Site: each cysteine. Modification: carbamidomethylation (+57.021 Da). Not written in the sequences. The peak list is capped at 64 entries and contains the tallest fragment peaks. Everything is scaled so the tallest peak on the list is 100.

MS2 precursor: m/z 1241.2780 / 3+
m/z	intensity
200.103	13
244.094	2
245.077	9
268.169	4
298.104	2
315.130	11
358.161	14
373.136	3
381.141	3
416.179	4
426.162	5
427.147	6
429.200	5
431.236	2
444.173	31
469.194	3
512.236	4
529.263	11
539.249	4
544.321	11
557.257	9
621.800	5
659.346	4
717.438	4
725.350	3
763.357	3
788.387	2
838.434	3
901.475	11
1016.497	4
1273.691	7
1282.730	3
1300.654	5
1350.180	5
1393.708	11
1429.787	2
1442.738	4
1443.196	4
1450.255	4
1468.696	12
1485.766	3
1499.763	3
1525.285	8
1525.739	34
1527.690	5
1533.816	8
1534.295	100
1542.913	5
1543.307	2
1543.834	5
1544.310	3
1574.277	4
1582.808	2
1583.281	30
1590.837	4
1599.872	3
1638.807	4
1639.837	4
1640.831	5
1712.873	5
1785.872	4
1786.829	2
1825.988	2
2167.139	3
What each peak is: 200.103 [b2], 244.094 [QD internal], 245.077 [DE internal], 268.169 [y2], 298.104 [b3-NH3], 315.130 [b3], 358.161 [DEI internal], 373.136 [QDE internal], 416.179 [a4], 426.162 [b4-H2O], 427.147 [b4-NH3], 431.236 [y3], 444.173 [b4], 529.263 [a5], 539.249 [b5-H2O], 544.321 [y4], 557.257 [b5], 621.800 [y10^2], 659.346 [y5], 725.350 [b7], 763.357 [y13^2], 788.387 [y6], 838.434 [b8], 901.475 [y7], 1016.497 [y8], 1273.691 [b12], 1300.654 [y23-H3PO4^2], 1350.180 [y24-H3PO4^2], 1393.708 [y25-H3PO4^2], 1450.255 [y26-H3PO4^2], 1468.696 [y12], 1485.766 [y27-H3PO4^2], 1525.739 [y13], 1534.295 [y28-H3PO4^2], 1574.277 [y28-H2O^2], 1582.808 [b15-NH3], 1583.281 [y28^2], 1590.837 [y29-H3PO4^2], 1599.872 [b15], 1638.807 [y14], 1639.837 [y29^2], 1712.873 [y31-H3PO4^2], 1785.872 [y15]
Putative IDs:
1. AQDEIPALSVSR(+6)PQTGLS(ph)FLGPEPEDLEDLYSR(+6) | likely, 75%
2. AQDEIPALSVSR(+6)PQT(ph)GLSFLGPEPEDLEDLYSR(+6) | long shot, 20%
Source protein: 26S proteasome regulatory subunit 6B (PSMC4, P43686) | Species: Homo sapiens

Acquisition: Taxon: Homo sapiens. The sample: strain: Jurkat (CD22BBz CAR clone) co-incubated with NALM6; material: cells; time: 15 min co-incubation; extract: phosphopeptides (TiO2 and Fe-NTA enrichment); fraction: high pH fraction 11. Protein cleavage by trypsin. Spectra were acquired by HCD fragmentation; the instrument was Q Exactive HF-X.